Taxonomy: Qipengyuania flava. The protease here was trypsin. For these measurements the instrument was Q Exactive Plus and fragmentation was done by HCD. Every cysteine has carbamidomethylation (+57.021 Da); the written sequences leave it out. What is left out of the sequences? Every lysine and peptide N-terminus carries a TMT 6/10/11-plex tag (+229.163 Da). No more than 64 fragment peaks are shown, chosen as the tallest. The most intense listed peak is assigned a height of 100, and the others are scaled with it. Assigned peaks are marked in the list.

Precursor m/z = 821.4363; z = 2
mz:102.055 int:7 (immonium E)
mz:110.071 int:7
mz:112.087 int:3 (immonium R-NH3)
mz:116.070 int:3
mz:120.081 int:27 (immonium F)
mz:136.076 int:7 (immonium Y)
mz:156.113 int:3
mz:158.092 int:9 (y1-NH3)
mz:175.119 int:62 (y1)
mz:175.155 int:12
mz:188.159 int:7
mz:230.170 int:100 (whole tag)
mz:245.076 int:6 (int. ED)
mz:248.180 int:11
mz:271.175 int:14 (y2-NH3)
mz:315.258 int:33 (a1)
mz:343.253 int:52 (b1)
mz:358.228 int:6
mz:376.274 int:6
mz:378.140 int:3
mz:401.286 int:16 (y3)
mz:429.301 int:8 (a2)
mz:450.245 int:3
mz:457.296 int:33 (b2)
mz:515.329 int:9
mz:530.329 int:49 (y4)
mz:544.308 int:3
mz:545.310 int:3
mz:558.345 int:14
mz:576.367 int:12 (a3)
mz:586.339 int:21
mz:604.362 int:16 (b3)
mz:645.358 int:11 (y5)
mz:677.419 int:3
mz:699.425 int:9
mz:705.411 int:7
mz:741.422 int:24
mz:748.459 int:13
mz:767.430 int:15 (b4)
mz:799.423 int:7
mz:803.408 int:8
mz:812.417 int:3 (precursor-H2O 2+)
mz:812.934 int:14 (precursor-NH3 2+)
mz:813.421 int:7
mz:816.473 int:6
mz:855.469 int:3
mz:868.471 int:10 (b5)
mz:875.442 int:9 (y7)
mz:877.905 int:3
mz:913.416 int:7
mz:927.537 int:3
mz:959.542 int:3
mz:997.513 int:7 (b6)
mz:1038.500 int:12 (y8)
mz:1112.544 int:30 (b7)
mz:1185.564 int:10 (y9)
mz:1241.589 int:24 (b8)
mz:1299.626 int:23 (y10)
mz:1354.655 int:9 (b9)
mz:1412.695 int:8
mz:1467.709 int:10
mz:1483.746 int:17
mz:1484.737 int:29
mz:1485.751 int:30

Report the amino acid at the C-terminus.
Arginine, i.e. R.

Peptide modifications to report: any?
None.

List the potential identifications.
#1 LNFYTEDELLR (0.99)